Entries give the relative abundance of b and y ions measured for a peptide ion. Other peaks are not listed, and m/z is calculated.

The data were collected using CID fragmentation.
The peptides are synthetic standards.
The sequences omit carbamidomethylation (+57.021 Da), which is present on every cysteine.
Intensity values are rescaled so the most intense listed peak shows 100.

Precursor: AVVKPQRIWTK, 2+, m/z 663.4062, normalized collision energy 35
	MZ 248.160 INT 3 <y2>
	MZ 270.181 INT 4 <b3>
	MZ 434.240 INT 5 <y3>
	MZ 446.790 INT 1 <b8++>
	MZ 464.772 INT 11 <y7++>
	MZ 495.329 INT 1 <b5>
	MZ 528.819 INT 25 <y8++>
	MZ 539.830 INT 4 <b9++>
	MZ 547.324 INT 3 <y4>
	MZ 578.353 INT 17 <y9++>
	MZ 590.353 INT 10 <b10++>
	MZ 623.388 INT 2 <b6>
	MZ 627.888 INT 4 <y10++>
	MZ 703.425 INT 2 <y5>
	MZ 779.489 INT 2 <b7>
	MZ 831.484 INT 2 <y6>
	MZ 892.573 INT 8 <b8>
	MZ 928.536 INT 100 <y7>
	MZ 1056.631 INT 10 <y8>
	MZ 1078.652 INT 9 <b9>
	MZ 1155.700 INT 4 <y9>
	MZ 1179.700 INT 2 <b10>

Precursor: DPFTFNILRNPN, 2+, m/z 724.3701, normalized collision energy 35
	MZ 213.087 INT 2 <b2>
	MZ 230.114 INT 23 <y2>
	MZ 344.156 INT 26 <y3>
	MZ 360.155 INT 6 <b3>
	MZ 461.203 INT 11 <b4>
	MZ 494.272 INT 2 <y8++>
	MZ 500.258 INT 65 <y4>
	MZ 544.796 INT 2 <y9++>
	MZ 552.795 INT 6 <b9++>
	MZ 608.271 INT 12 <b5>
	MZ 609.817 INT 33 <b10++>
	MZ 613.342 INT 55 <y5>
	MZ 618.330 INT 11 <y10++>
	MZ 658.343 INT 29 <b11++>
	MZ 666.857 INT 40 <y11++>
	MZ 835.398 INT 42 <b7>
	MZ 840.469 INT 22 <y7>
	MZ 948.483 INT 44 <b8>
	MZ 987.537 INT 24 <y8>
	MZ 1088.585 INT 14 <y9>
	MZ 1104.584 INT 70 <b9>
	MZ 1218.627 INT 100 <b10>
	MZ 1235.653 INT 2 <y10>

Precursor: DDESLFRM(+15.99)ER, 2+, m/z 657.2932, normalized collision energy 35
	MZ 477.745 INT 20 <y7++>
	MZ 542.266 INT 100 <y8++>
	MZ 599.780 INT 60 <y9++>
	MZ 1139.467 INT 8 <b9>

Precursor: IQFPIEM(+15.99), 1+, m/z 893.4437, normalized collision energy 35
	MZ 295.096 INT 4 <y2>
	MZ 389.218 INT 2 <b3>
	MZ 408.180 INT 1 <y3>
	MZ 486.271 INT 2 <b4>
	MZ 505.233 INT 100 <y4>
	MZ 599.355 INT 9 <b5>
	MZ 652.301 INT 92 <y5>
	MZ 728.398 INT 37 <b6>
	MZ 780.360 INT 3 <y6>

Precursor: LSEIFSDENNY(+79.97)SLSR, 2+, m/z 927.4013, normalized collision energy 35
	MZ 262.151 INT 2 <y2>
	MZ 330.166 INT 14 <b3>
	MZ 375.235 INT 7 <y3>
	MZ 443.250 INT 12 <b4>
	MZ 462.267 INT 22 <y4>
	MZ 467.195 INT 1 <y7++>
	MZ 531.716 INT 4 <y8++>
	MZ 589.230 INT 2 <y9++>
	MZ 590.318 INT 18 <b5>
	MZ 632.746 INT 3 <y10++>
	MZ 677.350 INT 3 <b6>
	MZ 705.297 INT 15 <y5>
	MZ 706.280 INT 18 <y11++>
	MZ 762.822 INT 30 <y12++>
	MZ 792.377 INT 12 <b7>
	MZ 819.340 INT 19 <y6>
	MZ 827.343 INT 10 <y13++>
	MZ 870.859 INT 8 <y14++>
	MZ 933.383 INT 11 <y7>
	MZ 1035.463 INT 4 <b9>
	MZ 1062.425 INT 22 <y8>
	MZ 1149.506 INT 10 <b10>
	MZ 1177.452 INT 39 <y9>
	MZ 1264.484 INT 100 <y10>
	MZ 1392.536 INT 14 <b11>
	MZ 1411.553 INT 73 <y11>
	MZ 1479.568 INT 8 <b12>
	MZ 1524.637 INT 7 <y12>
	MZ 1592.652 INT 5 <b13>
	MZ 1679.684 INT 6 <b14>

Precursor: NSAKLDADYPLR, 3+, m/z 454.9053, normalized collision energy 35
	MZ 175.119 INT 3 <y1>
	MZ 193.132 INT 11 <y3++>
	MZ 201.111 INT 2 <b4++>
	MZ 257.653 INT 1 <b5++>
	MZ 274.663 INT 16 <y4++>
	MZ 288.203 INT 8 <y2>
	MZ 315.166 INT 6 <b6++>
	MZ 332.177 INT 12 <y5++>
	MZ 350.685 INT 10 <b7++>
	MZ 367.695 INT 6 <y6++>
	MZ 385.256 INT 100 <y3>
	MZ 401.214 INT 11 <b4>
	MZ 408.198 INT 22 <b8++>
	MZ 425.209 INT 6 <y7++>
	MZ 481.751 INT 9 <y8++>
	MZ 489.730 INT 36 <b9++>
	MZ 514.298 INT 8 <b5>
	MZ 538.256 INT 3 <b10++>
	MZ 548.319 INT 29 <y4>
	MZ 581.317 INT 8 <y10++>
	MZ 594.798 INT 8 <b11++>
	MZ 624.833 INT 8 <y11++>
	MZ 629.325 INT 11 <b6>
	MZ 663.346 INT 12 <y5>
	MZ 700.362 INT 7 <b7>
	MZ 734.383 INT 3 <y6>
	MZ 815.389 INT 13 <b8>
	MZ 978.453 INT 3 <b9>

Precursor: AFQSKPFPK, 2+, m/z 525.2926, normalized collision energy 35
	MZ 219.113 INT 22 <b2>
	MZ 244.166 INT 33 <y2>
	MZ 244.647 INT 6 <y4++>
	MZ 330.179 INT 2 <b6++>
	MZ 347.171 INT 15 <b3>
	MZ 391.234 INT 7 <y3>
	MZ 403.713 INT 7 <b7++>
	MZ 416.240 INT 78 <y7++>
	MZ 434.203 INT 19 <b4>
	MZ 452.240 INT 15 <b8++>
	MZ 488.287 INT 56 <y4>
	MZ 489.774 INT 52 <y8++>
	MZ 562.298 INT 6 <b5>
	MZ 616.382 INT 24 <y5>
	MZ 659.351 INT 4 <b6>
	MZ 703.414 INT 100 <y6>
	MZ 806.420 INT 43 <b7>
	MZ 831.472 INT 74 <y7>
	MZ 903.472 INT 13 <b8>

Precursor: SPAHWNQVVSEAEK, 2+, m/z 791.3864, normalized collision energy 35
	MZ 276.155 INT 2 <y2>
	MZ 347.193 INT 7 <y3>
	MZ 393.188 INT 8 <b4>
	MZ 476.235 INT 3 <y4>
	MZ 510.257 INT 2 <b9++>
	MZ 563.267 INT 25 <y5>
	MZ 579.267 INT 10 <b5>
	MZ 595.296 INT 2 <y10++>
	MZ 618.294 INT 1 <b11++>
	MZ 653.812 INT 2 <b12++>
	MZ 662.336 INT 14 <y6>
	MZ 663.826 INT 100 <y11++>
	MZ 693.310 INT 5 <b6>
	MZ 699.344 INT 36 <y12++>
	MZ 718.334 INT 2 <b13++>
	MZ 747.870 INT 9 <y13++>
	MZ 761.404 INT 11 <y7>
	MZ 821.369 INT 6 <b7>
	MZ 889.463 INT 7 <y8>
	MZ 920.437 INT 12 <b8>
	MZ 1003.505 INT 39 <y9>
	MZ 1019.506 INT 26 <b9>
	MZ 1106.538 INT 3 <b10>
	MZ 1189.585 INT 56 <y10>
	MZ 1235.580 INT 9 <b11>
	MZ 1306.617 INT 8 <b12>
	MZ 1326.644 INT 9 <y11>
	MZ 1397.681 INT 5 <y12>
	MZ 1435.660 INT 9 <b13>

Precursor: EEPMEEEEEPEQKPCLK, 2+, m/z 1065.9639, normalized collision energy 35
	MZ 420.228 INT 2 <y3>
	MZ 487.186 INT 7 <b4>
	MZ 517.280 INT 31 <y4>
	MZ 616.228 INT 10 <b5>
	MZ 629.311 INT 1 <y10++>
	MZ 645.375 INT 9 <y5>
	MZ 745.271 INT 10 <b6>
	MZ 758.353 INT 3 <y12++>
	MZ 773.434 INT 10 <y6>
	MZ 822.875 INT 4 <y13++>
	MZ 856.354 INT 6 <b14++>
	MZ 874.313 INT 17 <b7>
	MZ 902.476 INT 1 <y7>
	MZ 936.921 INT 100 <y15++>
	MZ 992.911 INT 6 <b16++>
	MZ 999.529 INT 74 <y8>
	MZ 1001.443 INT 20 <y16++>
	MZ 1003.356 INT 8 <b8>
	MZ 1128.572 INT 15 <y9>
	MZ 1132.399 INT 16 <b9>
	MZ 1229.451 INT 2 <b10>
	MZ 1257.614 INT 12 <y10>
	MZ 1358.494 INT 4 <b11>
	MZ 1386.657 INT 12 <y11>
	MZ 1486.553 INT 4 <b12>
	MZ 1515.700 INT 8 <y12>
	MZ 1614.648 INT 5 <b13>
	MZ 1644.742 INT 3 <y13>

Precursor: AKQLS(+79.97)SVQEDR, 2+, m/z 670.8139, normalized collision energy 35
	MZ 200.139 INT 35 <b2>
	MZ 290.146 INT 68 <y2>
	MZ 328.198 INT 43 <b3>
	MZ 367.177 INT 1 <y6++>
	MZ 397.694 INT 10 <b7++>
	MZ 419.188 INT 56 <y3>
	MZ 441.282 INT 56 <b4>
	MZ 461.723 INT 6 <b8++>
	MZ 507.219 INT 1 <y8++>
	MZ 526.245 INT 2 <b9++>
	MZ 547.247 INT 86 <y4>
	MZ 571.248 INT 11 <y9++>
	MZ 583.758 INT 2 <b10++>
	MZ 608.280 INT 8 <b5>
	MZ 635.295 INT 20 <y10++>
	MZ 646.315 INT 35 <y5>
	MZ 733.348 INT 100 <y6>
	MZ 794.381 INT 14 <b7>
	MZ 900.346 INT 69 <y7>
	MZ 922.439 INT 9 <b8>
	MZ 1013.430 INT 20 <y8>
	MZ 1051.482 INT 36 <b9>
	MZ 1141.489 INT 4 <y9>
	MZ 1166.509 INT 34 <b10>

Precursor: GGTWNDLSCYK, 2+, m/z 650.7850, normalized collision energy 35
	MZ 310.176 INT 17 <y2>
	MZ 402.177 INT 4 <b4>
	MZ 470.207 INT 39 <y3>
	MZ 516.220 INT 9 <b5>
	MZ 543.240 INT 43 <y8++>
	MZ 557.239 INT 100 <y4>
	MZ 593.763 INT 43 <y9++>
	MZ 622.274 INT 13 <y10++>
	MZ 631.247 INT 13 <b6>
	MZ 670.323 INT 30 <y5>
	MZ 744.331 INT 30 <b7>
	MZ 785.350 INT 48 <y6>
	MZ 831.363 INT 13 <b8>
	MZ 899.393 INT 78 <y7>
	MZ 991.394 INT 9 <b9>
	MZ 1085.472 INT 17 <y8>
	MZ 1154.457 INT 13 <b10>

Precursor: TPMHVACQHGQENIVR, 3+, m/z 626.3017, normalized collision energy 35
	MZ 199.108 INT 2 <b2>
	MZ 274.187 INT 2 <y2>
	MZ 330.148 INT 2 <b3>
	MZ 387.271 INT 4 <y3>
	MZ 399.175 INT 1 <b7++>
	MZ 408.222 INT 3 <y7++>
	MZ 463.205 INT 2 <b8++>
	MZ 467.207 INT 8 <b4>
	MZ 476.752 INT 10 <y8++>
	MZ 501.314 INT 8 <y4>
	MZ 531.734 INT 9 <b9++>
	MZ 540.781 INT 2 <y9++>
	MZ 560.245 INT 89 <b10++>
	MZ 566.276 INT 11 <b5>
	MZ 620.796 INT 1 <y10++>
	MZ 630.357 INT 3 <y5>
	MZ 637.313 INT 3 <b6>
	MZ 656.315 INT 64 <y11++>
	MZ 688.795 INT 3 <b12++>
	MZ 705.849 INT 78 <y12++>
	MZ 745.817 INT 5 <b13++>
	MZ 758.416 INT 9 <y6>
	MZ 774.378 INT 100 <y13++>
	MZ 797.343 INT 3 <b7>
	MZ 802.359 INT 9 <b14++>
	MZ 815.437 INT 39 <y7>
	MZ 839.899 INT 42 <y14++>
	MZ 851.893 INT 5 <b15++>
	MZ 888.425 INT 3 <y15++>
	MZ 925.402 INT 6 <b8>
	MZ 952.496 INT 8 <y8>
	MZ 1062.461 INT 5 <b9>
	MZ 1080.554 INT 1 <y9>
	MZ 1311.622 INT 2 <y11>